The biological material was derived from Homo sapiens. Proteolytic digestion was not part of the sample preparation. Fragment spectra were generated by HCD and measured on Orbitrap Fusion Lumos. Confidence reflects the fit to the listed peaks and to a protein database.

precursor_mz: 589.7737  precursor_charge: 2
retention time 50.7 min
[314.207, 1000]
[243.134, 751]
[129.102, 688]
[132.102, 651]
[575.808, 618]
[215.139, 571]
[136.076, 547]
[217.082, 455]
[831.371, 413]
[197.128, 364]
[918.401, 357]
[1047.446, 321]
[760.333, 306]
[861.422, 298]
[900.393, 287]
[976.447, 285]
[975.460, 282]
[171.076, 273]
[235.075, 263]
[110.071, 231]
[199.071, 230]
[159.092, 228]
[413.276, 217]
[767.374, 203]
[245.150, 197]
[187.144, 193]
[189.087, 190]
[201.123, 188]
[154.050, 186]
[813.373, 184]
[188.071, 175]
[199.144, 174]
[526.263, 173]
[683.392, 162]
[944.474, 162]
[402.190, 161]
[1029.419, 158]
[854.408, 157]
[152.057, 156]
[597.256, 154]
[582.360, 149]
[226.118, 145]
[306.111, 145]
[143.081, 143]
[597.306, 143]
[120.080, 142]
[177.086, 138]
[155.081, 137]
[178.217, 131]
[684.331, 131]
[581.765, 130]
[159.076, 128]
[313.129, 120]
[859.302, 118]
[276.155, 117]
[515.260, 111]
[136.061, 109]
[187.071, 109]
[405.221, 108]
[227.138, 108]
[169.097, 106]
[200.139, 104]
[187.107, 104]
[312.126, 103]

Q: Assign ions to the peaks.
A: y1 (132.102), y8 (944.474), b2 (235.075), b3 (306.111), b6 (760.333), b7 (831.371), b8 (918.401), b9 (1047.446), y2-H2O (243.134), b2-CH4SO (171.076), b7-CH4SO (767.374), b8-CH4SO (854.408), b8-H2O (900.393), int. AKYY (526.263), imm(Y) (136.076)

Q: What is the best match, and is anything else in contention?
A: SM(+15.99)AKYYASEI (confidence 99%)

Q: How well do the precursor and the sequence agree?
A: The m/z calculates to 589.7735, so the error is +0.3 ppm.

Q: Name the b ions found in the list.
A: b2, b3, b6, b7, b8 and b9.